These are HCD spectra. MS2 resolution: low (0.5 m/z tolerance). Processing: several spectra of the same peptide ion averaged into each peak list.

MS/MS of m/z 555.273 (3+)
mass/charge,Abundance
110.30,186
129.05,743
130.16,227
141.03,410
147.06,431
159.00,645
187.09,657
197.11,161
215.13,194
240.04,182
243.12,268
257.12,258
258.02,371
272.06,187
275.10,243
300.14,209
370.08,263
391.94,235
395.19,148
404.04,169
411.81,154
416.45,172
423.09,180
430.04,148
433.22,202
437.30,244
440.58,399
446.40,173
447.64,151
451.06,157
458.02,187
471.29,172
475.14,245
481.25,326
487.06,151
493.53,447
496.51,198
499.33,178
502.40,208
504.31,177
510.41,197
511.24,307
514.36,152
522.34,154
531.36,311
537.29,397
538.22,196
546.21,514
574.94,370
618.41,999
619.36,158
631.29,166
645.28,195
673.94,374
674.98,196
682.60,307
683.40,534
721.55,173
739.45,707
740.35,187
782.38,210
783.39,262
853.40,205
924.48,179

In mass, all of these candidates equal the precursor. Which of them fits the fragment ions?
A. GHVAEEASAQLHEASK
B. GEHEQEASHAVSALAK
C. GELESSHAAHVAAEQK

C, i.e. GELESSHAAHVAAEQK. The counts of b and y ions that match are 1 for A, 4 for B and 20 for C.

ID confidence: 99%
Peaks accounted for: [(129.05, "y1-18"), (147.06, "y1"), (159.00, "a2"), (187.09, "b2"), (257.12, "y2-18"), (272.06, "a3"), (275.10, "y2"), (300.14, "b3"), (391.94, "y7^2"), (404.04, "y3"), (475.14, "y4"), (493.53, "y14^3"), (510.41, "b10^2"), (531.36, "y10^2"), (546.21, "y5"), (574.94, "y11^2"), (618.41, "y12^2"), (631.29, "b13^2"), (645.28, "y6"), (682.60, "y13^2"), (739.45, "y14^2"), (782.38, "y7"), (853.40, "y8"), (924.48, "y9")]